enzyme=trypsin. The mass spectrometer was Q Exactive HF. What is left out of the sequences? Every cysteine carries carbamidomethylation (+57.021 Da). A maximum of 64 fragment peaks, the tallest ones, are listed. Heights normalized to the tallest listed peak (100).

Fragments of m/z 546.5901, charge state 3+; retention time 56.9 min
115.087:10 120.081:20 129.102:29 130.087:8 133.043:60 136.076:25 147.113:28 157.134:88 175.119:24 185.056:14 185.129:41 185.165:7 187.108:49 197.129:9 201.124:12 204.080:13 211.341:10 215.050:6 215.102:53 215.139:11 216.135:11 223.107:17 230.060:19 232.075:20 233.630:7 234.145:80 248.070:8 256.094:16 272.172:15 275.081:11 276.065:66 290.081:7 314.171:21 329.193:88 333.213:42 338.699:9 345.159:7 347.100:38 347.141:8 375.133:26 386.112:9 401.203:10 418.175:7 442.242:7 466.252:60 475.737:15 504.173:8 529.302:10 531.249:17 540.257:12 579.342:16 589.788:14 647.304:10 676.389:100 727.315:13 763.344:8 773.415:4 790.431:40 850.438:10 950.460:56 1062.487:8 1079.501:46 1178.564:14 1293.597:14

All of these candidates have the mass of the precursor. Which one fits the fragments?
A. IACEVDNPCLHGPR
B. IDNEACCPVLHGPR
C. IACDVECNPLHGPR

Answer C: IACDVECNPLHGPR. The b and y ions that match come to 13 for A, 6 for B and 20 for C.

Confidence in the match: 0.99
Fragment ions: y6 676.389, a2 157.134, y3 329.193, CD internal 276.065, y4 466.252, immonium C(cam) 133.043, y8 950.460, DV internal 215.102, DV-CO internal 187.108, y9 1079.501, b2 185.129, y7 790.431, ACD internal 347.100, CDV internal 375.133, y1 175.119, AC internal 232.075, y9-H2O^2+ 531.249, y5 579.342, y2 272.172, y8^2+ 475.737, y11 1293.597, y10^2+ 589.788, y10 1178.564, AC-CO internal 204.080, y12^2+ 727.315, y9^2+ 540.257, CN internal 275.081, y11^2+ 647.304, y6^2+ 338.699, y9-NH3 1062.487, CD-CO internal 248.070, CDVE internal 504.173, b3 345.159, y4^2+ 233.630, EC internal 290.081, y7-NH3 773.415